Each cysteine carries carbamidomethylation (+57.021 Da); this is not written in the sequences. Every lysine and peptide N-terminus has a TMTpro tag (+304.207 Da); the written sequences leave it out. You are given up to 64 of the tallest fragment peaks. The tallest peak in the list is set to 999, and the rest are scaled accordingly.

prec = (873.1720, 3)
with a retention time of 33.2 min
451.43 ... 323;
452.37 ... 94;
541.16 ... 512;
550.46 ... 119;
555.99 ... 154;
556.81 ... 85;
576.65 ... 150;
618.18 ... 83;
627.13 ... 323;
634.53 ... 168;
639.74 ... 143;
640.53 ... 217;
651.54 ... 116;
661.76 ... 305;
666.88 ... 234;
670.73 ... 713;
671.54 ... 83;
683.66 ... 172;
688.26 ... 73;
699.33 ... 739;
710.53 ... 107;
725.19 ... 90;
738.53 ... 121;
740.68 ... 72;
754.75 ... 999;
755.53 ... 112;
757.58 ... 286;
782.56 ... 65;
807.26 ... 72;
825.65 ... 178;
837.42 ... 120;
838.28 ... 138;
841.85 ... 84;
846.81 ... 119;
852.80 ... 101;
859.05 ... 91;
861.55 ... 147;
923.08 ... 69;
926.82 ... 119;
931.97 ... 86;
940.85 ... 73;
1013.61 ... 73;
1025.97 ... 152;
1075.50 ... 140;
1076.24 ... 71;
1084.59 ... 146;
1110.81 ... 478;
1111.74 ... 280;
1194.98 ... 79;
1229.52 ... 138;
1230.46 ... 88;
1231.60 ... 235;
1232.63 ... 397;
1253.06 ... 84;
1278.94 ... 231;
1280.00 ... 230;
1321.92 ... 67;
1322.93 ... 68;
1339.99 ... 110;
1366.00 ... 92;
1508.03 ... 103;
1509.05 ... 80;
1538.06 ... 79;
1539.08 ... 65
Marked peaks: y1 = 451.43 | y2 = 550.46 | y3 = 651.54 | y4 = 738.53 | y5 = 825.65 | y6 = 926.82 | y7 = 1013.61 | y8 = 1110.81 | y8++ = 555.99 | y10 = 1278.94 | y11 = 1366.00 | y11++ = 683.66 | y13 = 1538.06 | b4++ = 541.16 | b5++ = 576.65 | b6 = 1253.06 | b6++ = 627.13 | b7 = 1339.99 | b7++ = 670.73 | b9 = 1508.03 | b9++ = 754.75 | b11++ = 846.81 | b13++ = 940.85 | y3-NH3 = 634.53 | y12-H2O++ = 725.19 | b7-H2O = 1321.92 | b7-NH3 = 1322.93 | y1 isotope = 452.37 | y8 isotope = 1111.74 | y10 isotope = 1280.00 | b9 isotope = 1509.05 | y13 isotope = 1539.08
Leading candidate: KEVDATSPAPSTSSTVK (very strong)
PTMs: only the fixed ones
Theoretical neutral mass: 2616.4792 Da
Bond coverage: 12 of 16
Source protein: Gamma-interferon-inducible protein 16 (IFI16, Q16666)
Observed mass: 2616.494 Da
Order not shown by the fragments: K1-D4, P8-A9

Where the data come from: The biological material was derived from Homo sapiens. The sample: strain: Ramos; material: cells. Peptides were produced with trypsin as the protease. Method used for fragmentation: CID. Fragment tolerance: 0.5 m/z.